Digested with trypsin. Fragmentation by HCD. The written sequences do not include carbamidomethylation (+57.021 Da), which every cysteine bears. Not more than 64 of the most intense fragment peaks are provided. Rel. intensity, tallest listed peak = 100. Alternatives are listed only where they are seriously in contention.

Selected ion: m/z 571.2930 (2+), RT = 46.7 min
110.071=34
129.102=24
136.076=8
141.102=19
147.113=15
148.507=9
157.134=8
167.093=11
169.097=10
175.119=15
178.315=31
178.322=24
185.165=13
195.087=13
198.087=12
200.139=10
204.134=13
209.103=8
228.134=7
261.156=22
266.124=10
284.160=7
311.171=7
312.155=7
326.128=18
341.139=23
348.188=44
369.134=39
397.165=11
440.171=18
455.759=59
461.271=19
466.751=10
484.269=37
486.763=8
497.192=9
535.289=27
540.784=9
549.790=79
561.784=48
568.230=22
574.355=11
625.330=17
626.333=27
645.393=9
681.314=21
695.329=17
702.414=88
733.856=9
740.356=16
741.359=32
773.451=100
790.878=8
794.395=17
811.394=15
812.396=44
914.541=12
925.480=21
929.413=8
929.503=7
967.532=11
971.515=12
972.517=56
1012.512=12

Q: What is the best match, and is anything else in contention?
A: (+43.01)-MGHAGAIISGGK - probable

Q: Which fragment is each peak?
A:
Imm-H 110.071
y1-H2O 129.102
y1 147.113
int. GH-CO 167.093
int. GH 195.087
y2 204.134
int. HA 209.103
y3 261.156
int. GHA 266.124
a3 341.139
y4 348.188
b3 369.134
b4 440.171
y10^2 455.759
y5 461.271
y11^2 484.269
b5 497.192
b6 568.230
y6 574.355
y7 645.393
b7 681.314
y8 702.414
y9 773.451
b8 794.395
y11 967.532

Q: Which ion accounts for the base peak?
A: The identity of the m/z 773.451 peak is y9: the last 9 residues (AGAIISGGK), charge 1+.